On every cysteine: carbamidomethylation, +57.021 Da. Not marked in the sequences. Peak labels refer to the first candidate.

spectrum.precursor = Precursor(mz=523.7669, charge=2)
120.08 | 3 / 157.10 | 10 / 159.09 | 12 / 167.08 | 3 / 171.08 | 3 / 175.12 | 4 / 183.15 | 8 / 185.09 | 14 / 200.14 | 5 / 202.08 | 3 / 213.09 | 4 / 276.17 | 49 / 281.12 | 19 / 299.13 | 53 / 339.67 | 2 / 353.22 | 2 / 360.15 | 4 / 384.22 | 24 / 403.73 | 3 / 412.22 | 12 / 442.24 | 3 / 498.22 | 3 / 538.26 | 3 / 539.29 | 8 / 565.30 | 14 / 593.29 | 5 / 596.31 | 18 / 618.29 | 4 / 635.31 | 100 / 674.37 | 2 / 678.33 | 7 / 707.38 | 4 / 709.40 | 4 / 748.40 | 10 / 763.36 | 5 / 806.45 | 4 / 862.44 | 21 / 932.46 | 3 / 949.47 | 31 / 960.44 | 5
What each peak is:
m/z 175.12: y1
m/z 276.17: y2
m/z 538.26: y4
m/z 635.31: y5
m/z 748.40: y6
m/z 862.44: y7
m/z 949.47: y8
m/z 185.09: b2
m/z 299.13: b3
m/z 412.22: b4
m/z 618.29: y5-NH3
m/z 167.08: b2-H2O
m/z 281.12: b3-H2O
m/z 157.10: a2
m/z 384.22: a4
m/z 202.08: internal-SN
m/z 360.15: internal-PFD
m/z 120.08: Imm-F
Putative peptide: PSNIPFDTR
Match confidence: 0.99
Formula: C46H71N13O15
Error: -0.0 ppm
Explained intensity: 75%
Cleavages seen: 7 of 8
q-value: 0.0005
Source protein: Asporin (Aspn, A0A1W2Q6A1)
Position in protein: 102-110
Taxon: Rattus norvegicus
Measured neutral mass: 1045.519 Da
Termini: one end was not made by the enzyme
Residues the ladder does not order: F6-D7

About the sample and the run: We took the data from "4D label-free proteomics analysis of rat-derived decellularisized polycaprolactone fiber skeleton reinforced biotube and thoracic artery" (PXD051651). The sample material stems from Rattus norvegicus. Experimental condition: material: decellularized polycaprolactone fiber reinforced biotube. Protease for the digest: trypsin. For these measurements the instrument was Orbitrap Fusion and fragmentation was done by HCD.